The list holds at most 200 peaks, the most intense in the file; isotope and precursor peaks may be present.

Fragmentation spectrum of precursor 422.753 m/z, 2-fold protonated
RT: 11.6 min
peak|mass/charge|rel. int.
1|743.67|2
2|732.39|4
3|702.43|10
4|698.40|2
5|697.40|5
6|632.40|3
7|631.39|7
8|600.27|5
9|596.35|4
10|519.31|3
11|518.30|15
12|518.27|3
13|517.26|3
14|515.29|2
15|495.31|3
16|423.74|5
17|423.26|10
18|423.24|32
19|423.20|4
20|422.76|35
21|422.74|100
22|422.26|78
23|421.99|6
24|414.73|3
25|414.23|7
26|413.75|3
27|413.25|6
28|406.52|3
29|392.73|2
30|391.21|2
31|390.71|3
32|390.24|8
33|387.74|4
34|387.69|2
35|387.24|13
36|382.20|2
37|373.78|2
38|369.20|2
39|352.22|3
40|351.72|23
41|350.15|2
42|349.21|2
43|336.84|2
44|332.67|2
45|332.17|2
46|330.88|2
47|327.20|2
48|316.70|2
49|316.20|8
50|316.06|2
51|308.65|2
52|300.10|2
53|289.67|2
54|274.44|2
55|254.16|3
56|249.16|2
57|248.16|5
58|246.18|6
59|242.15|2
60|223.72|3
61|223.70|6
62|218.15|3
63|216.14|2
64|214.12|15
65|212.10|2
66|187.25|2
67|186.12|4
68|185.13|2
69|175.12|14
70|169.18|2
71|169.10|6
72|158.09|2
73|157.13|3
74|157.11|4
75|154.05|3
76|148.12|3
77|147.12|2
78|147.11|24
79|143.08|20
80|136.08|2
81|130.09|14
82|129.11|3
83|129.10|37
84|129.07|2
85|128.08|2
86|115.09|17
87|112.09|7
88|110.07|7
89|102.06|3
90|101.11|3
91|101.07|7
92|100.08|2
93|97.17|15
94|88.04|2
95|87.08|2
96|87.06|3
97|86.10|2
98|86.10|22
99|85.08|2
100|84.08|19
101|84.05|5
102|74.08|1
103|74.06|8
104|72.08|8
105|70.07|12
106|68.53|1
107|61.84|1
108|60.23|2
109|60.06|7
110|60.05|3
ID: AAALQSKR
Est. probability: 0.99
Alternative assignments: none found
Share of listed intensity explained: 30%
Bonds covered: 6 of 7
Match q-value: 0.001
Protein match: Coiled-coil and C2 domain-containing protein 1-like (l(2)gd1, Q9VKJ9)
Measured neutral mass: 843.491 Da
Order not fixed by the main ion series: S6-K7
Interpreted peaks:
60.05: immonium S
84.05: immonium Q-NH3
84.08: immonium K-NH3
85.08: immonium K-NH3 isotope
86.10: immonium L/I
101.07: immonium Q
101.11: immonium K
112.09: immonium R-NH3
115.09: a2
143.08: b2
157.11: y1-H2O
158.09: y1-NH3
175.12: y1
186.12: a3
214.12: b3
316.20: y5 2+
316.70: y5 2+ isotope
327.20: b4
351.72: y6 2+
352.22: y6 2+ isotope
387.24: y7 2+
387.74: y7 2+ isotope
390.24: y3
518.30: y4
519.31: y4 isotope
631.39: y5
632.40: y5 isotope
702.43: y6

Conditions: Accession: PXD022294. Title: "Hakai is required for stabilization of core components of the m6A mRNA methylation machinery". The sample under study is from Drosophila melanogaster. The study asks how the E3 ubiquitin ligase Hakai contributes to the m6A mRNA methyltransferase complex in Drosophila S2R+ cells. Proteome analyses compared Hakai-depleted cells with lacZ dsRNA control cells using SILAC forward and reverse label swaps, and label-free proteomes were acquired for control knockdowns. Recorded for this sample: strain: S2R+; material: cells; genotype: control knockdown (lacZ dsRNA). Proteins were cut into peptides with trypsin. Precursors were fragmented using HCD; instrument: Q Exactive Plus.